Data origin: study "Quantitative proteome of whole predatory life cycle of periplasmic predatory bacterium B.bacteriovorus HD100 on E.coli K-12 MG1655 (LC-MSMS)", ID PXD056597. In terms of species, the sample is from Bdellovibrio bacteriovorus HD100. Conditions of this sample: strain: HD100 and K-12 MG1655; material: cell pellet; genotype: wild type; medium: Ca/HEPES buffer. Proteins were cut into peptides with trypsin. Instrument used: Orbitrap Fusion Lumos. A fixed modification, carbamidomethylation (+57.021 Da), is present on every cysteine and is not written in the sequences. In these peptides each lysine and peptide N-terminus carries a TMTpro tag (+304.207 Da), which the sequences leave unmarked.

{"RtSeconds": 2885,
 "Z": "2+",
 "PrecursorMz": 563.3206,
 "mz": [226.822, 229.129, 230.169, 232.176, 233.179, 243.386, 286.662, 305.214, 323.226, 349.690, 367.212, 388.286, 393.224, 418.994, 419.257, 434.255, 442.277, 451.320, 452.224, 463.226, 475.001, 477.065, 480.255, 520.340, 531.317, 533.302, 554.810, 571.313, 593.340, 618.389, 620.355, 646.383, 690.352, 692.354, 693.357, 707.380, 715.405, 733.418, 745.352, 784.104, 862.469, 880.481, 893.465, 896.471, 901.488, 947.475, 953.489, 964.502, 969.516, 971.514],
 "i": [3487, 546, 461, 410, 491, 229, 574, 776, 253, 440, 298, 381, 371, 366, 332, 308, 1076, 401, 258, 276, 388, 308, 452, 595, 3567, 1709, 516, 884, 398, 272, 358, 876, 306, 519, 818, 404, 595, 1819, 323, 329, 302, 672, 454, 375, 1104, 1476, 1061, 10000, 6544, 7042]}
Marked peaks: y3 (393.22), y4 (480.26), y5 (593.34), y6 (707.38), b1 (419.26), b2 (533.30), b3 (646.38), b4 (733.42), b5 (880.48), y2-NH3 (229.13), y4-NH3 (463.23), y6-NH3 (690.35), b4-H2O (715.41), b5-H2O (862.47), a3 (618.39), precursor-NH3^2 (554.81), intact tag (305.21)
Peptide: NNLSFAR, probability 0.99
PTMs: only the fixed ones
Formula: C43[13C]7H81N13[15N]2O14
Theoretical neutral mass: 1124.6263 Da
Error: +0.3 ppm
Explained intensity: 19%
Backbone bonds with an ion: 5 of 6
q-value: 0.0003
From protein: DUF2799 domain-containing protein (Bd3567, Q6MHH7)
Position in protein: 182-188
Protein's organism: Bdellovibrio bacteriovorus
Observed mass: 1124.627 Da
Residues whose order the peaks leave open: A6-R7